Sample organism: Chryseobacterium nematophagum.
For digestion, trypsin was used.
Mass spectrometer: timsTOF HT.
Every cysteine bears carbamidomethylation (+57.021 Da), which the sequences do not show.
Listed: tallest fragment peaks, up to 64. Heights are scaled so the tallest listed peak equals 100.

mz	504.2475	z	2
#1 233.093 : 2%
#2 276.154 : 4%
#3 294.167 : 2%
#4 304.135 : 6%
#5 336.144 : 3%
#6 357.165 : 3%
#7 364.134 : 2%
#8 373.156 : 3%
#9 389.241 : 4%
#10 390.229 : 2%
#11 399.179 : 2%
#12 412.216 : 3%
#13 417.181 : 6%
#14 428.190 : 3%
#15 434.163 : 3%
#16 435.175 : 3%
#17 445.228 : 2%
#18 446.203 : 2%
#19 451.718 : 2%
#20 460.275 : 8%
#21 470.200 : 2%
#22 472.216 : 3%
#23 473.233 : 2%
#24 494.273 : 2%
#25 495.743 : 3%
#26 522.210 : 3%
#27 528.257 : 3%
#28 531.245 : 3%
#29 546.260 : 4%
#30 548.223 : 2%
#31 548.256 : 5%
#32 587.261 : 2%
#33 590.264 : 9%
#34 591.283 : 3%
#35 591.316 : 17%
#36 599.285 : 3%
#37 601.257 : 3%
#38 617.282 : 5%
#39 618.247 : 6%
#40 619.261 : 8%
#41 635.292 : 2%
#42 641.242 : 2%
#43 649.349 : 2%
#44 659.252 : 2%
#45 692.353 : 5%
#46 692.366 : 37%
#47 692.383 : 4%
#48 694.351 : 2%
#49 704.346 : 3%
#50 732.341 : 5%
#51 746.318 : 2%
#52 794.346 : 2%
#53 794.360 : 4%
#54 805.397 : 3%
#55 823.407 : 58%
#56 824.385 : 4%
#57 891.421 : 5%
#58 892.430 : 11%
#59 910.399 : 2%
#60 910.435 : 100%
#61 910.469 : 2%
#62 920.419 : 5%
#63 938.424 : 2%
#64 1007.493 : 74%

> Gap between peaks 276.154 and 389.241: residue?
The interval measures 113.087 and matches leucine or isoleucine (L/I), residue mass 113.084.

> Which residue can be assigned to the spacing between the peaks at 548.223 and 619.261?
Observed difference: 71.038. Matching residue: alanine (A). Residue mass: 71.037.

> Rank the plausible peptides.
PSMTMALEK
Confidence in the match: 99%
Other possibilities: nothing close

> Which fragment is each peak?
910.435 y(8); 1007.493 precursor; 823.407 y(7); 692.366 y(6); 591.316 y(5); 892.430 y(8)-H2O; 460.275 y(4); 619.261 b(6); 304.135 internal TMA; 417.181 b(4); 732.341 b(7); 389.241 y(3); 276.154 y(2); 601.257 b(6)-H2O; 495.743 precursor-NH3²⁺; 704.346 a(7); 805.397 y(7)-H2O; 435.175 internal MTMA; 548.223 b(5); 364.134 internal MTM

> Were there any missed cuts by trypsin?
None.

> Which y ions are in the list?
y2, y3, y4, y5, y6, y7 and y8.

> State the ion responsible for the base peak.
Peak at m/z 910.435, assigned y(8): the last 8 residues (SMTMALEK), charge 1+.